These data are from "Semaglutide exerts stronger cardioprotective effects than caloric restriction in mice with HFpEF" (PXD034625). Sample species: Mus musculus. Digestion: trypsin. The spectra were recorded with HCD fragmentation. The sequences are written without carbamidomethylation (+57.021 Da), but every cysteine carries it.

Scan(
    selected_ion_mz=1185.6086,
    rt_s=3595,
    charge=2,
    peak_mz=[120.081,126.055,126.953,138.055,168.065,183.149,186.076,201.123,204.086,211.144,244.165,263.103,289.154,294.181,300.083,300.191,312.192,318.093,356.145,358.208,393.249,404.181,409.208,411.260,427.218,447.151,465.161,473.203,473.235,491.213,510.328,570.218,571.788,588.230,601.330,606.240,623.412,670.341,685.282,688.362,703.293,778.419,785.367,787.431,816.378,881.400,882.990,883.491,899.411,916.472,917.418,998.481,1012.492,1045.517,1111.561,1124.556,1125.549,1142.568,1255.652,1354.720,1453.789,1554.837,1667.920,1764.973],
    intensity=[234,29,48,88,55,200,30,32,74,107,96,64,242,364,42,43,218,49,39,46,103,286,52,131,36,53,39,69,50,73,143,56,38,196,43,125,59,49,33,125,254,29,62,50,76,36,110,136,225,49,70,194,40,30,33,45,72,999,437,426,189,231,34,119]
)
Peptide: [+27.9949]-LFDSDPITVVLPEEVSKDNPK
Assignment confidence: fairly confident
Modifications: formylation on the N-terminus | Precursor error: +1.0 ppm | Share of listed intensity explained: 90% | Protein match: Clusterin (Clu, Q06890) | Taxon: Mus musculus | Neutral mass: 2369.203 Da | Residues whose order the peaks leave open: L1-F2, P20-K21
Assigned peaks:
120.081	Imm-F
183.149	PI-CO internal
201.123	TV internal
211.144	PI internal
244.165	y2
263.103	FD internal
289.154	b2
294.181	PIT-H2O internal
300.083	DSD-H2O internal
300.191	TVV internal
312.192	PIT internal
318.093	DSD internal
356.145	PEE internal
358.208	y3
404.181	b3
411.260	PITV internal
427.218	DPIT internal
465.161	FDSD internal
473.203	b4-H2O
473.235	y4
491.213	b4
510.328	PITVV internal
571.788	y10^2+
588.230	b5-H2O
601.330	y5
606.240	b5
623.412	PITVVL internal
670.341	PEEVSK internal
685.282	b6-H2O
688.362	y6
703.293	b6
787.431	y7
816.378	b7
882.990	y16^2+
883.491	y16^2+ iso1
899.411	b8-H2O
916.472	y8
917.418	b8
998.481	b9-H2O
1045.517	y9
1124.556	y10-H2O
1125.549	y10-NH3
1142.568	y10
1255.652	y11
1354.720	y12
1453.789	y13
1554.837	y14
1667.920	y15
1764.973	y16